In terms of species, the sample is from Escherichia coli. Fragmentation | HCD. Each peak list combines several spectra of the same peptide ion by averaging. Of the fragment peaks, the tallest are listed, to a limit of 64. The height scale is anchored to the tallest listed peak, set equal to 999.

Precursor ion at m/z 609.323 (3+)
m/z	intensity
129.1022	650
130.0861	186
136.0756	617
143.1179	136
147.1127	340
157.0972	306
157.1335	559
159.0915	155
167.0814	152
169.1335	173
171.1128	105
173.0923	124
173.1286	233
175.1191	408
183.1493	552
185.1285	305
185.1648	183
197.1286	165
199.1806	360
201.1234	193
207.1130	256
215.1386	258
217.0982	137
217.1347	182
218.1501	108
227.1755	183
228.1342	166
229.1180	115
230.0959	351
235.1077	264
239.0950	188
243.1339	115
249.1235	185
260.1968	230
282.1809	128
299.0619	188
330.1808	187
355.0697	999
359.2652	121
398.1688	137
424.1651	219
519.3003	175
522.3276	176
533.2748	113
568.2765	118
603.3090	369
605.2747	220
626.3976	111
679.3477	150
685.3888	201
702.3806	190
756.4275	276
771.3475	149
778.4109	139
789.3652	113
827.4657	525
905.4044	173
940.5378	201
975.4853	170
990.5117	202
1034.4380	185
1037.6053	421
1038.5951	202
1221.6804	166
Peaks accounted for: y1-H2O at 129.1022; y1-NH3 at 130.0861; Y immonium at 136.0756; y1 at 147.1127; a2 at 207.1130; b2-H2O at 217.0982; b2 at 235.1077; y2 at 260.1968; int(PLA) at 282.1809; b3-H2O at 330.1808; y3 at 359.2652; int(AYY) at 398.1688; y9^2 at 519.3003; y4 at 522.3276; b5 at 605.2747; int(PLAAYY) at 679.3477; y5 at 685.3888; y6 at 756.4275; b7-H2O at 771.3475; b7 at 789.3652; y7 at 827.4657; y9 at 1037.6053; y9 M+1 at 1038.5951; y11 at 1221.6804
Ranked matches: {"FSLPC[+57.0215]PSPLAAYYVLK": "99%"}
Calculated mass: 1824.9484 Da; Explained intensity: 39%; Backbone bonds with an ion: 10 of 15; Species: Escherichia coli; Stretches of unproven order: F1-S2, L3-C5, P6-S7, P8-L9